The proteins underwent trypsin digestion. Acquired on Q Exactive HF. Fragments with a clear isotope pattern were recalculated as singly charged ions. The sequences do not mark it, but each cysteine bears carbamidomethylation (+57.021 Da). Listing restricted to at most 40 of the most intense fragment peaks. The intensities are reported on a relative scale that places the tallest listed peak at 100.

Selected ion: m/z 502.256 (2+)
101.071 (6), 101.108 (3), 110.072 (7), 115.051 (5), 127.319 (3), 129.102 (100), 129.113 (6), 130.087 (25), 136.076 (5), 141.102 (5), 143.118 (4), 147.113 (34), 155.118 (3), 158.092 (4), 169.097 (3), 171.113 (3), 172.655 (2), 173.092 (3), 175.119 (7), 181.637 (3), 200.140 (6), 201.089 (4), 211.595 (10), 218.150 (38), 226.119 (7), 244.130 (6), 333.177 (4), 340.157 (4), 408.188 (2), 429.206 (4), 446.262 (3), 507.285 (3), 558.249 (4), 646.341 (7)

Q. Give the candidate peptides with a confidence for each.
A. {"GGDKAEIDAK": "confident"}

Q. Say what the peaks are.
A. imm. K 101.108, b2 115.051, y1-H2O 129.102, y1-NH3 130.087, y1 147.113, y2-H2O 200.140, y2 218.150, y3 333.177, b5 429.206, y4 446.262, b6 558.249, y6 646.341

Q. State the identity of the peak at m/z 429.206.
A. Identity of m/z 429.206: b5 - the first 5 residues (GGDKA), charge 1+.

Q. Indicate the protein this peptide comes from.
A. Chaperone protein DnaK (dnaK, Q0K757), residues 579 to 588.

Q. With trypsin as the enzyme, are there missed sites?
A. 1 missed, following K4.

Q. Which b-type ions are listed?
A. b2, b5 and b6.